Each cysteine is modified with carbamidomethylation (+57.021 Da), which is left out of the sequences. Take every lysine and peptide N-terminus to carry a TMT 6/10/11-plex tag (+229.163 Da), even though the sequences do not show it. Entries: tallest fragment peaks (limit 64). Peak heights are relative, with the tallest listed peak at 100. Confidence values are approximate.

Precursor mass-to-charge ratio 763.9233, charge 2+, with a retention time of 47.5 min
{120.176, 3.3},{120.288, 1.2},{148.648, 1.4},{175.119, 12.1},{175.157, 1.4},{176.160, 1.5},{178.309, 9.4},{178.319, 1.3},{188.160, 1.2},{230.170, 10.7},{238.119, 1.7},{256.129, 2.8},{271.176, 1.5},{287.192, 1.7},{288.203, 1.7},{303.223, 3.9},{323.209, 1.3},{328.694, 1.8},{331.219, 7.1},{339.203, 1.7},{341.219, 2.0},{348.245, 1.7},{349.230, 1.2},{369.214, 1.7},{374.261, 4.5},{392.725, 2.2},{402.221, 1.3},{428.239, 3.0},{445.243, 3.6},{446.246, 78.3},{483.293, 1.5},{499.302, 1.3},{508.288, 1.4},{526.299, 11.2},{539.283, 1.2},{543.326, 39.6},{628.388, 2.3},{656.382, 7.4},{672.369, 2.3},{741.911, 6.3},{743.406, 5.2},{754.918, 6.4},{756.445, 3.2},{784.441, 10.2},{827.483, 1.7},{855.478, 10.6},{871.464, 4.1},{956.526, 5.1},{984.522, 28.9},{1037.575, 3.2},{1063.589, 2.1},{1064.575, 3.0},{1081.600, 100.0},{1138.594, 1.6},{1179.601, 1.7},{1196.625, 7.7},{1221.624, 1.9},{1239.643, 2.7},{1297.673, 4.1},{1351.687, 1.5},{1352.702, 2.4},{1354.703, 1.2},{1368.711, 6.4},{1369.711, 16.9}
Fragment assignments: 175.119 (y1), 230.170 (cleaved tag), 238.119 (int. PGT-H2O), 256.129 (int. PGT), 271.176 (y2-NH3), 288.203 (y2), 303.223 (a1), 331.219 (b1), 339.203 (int. PLQ), 369.214 (int. PGTI), 428.239 (b2-H2O), 446.246 (b2), 526.299 (y5-NH3), 539.283 (int. PLQAE), 543.326 (y5), 628.388 (a4), 656.382 (b4), 672.369 (y6), 743.406 (y7), 754.918 (p-H2O++), 756.445 (a5), 784.441 (b5), 827.483 (a6), 855.478 (b6), 871.464 (y8), 956.526 (a7), 984.522 (b7), 1063.589 (y10-H2O), 1064.575 (y10-NH3), 1081.600 (y10), 1138.594 (b9), 1179.601 (y11-NH3), 1196.625 (y11), 1221.624 (b10-H2O), 1239.643 (b10)
Candidate: TDPLQAEPGTIR
Conf.: 0.99
Monoisotopic mass: 1525.8303 Da | Mass error: +1.1 ppm | Matched intensity: 81% | Stretches of unproven order: P3-L4, P8-G9

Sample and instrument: Species of origin: Arabidopsis thaliana. Sample details: strain: Col-4; material: seedlings; genotype: wild type; medium: half-strength Murashige and Skoog, 1% sucrose, agar; fraction: 5. Digestion protease: trypsin. Acquisition: HCD on Orbitrap Fusion Lumos.